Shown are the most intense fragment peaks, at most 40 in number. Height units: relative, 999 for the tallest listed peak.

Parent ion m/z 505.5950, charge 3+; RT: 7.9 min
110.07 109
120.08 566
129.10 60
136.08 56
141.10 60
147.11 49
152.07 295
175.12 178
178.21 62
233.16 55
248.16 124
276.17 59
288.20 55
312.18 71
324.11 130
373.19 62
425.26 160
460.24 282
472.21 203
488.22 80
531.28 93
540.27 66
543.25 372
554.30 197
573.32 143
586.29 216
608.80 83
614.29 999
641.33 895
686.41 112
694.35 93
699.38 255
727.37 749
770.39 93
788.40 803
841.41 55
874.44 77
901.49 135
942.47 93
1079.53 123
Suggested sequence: READAALFSELHR
Estimated confidence: near certain
Mods: none
Formula: C65H103N21O21
Error: -0.4 ppm
Matched intensity: 73%
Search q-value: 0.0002
Measured neutral mass: 1513.763 Da
Residues whose order the peaks leave open: R1-D4
Interpreted peaks:
- 175.12: y1
- 312.18: y2
- 425.26: y3
- 554.30: y4
- 641.33: y5
- 788.40: y6
- 901.49: y7
- 472.21: b4
- 543.25: b5
- 614.29: b6
- 727.37: b7
- 874.44: b8
- 770.39: y6-H2O
- 586.29: a6
- 699.38: a7
- 110.07: immonium H
- 120.08: immonium F

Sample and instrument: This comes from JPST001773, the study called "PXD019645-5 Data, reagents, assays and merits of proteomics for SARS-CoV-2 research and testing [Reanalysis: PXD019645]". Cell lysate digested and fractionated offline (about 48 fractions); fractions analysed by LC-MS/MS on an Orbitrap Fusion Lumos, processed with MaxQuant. The protease used was trypsin. Tandem mass spectra were obtained on Orbitrap Fusion Lumos.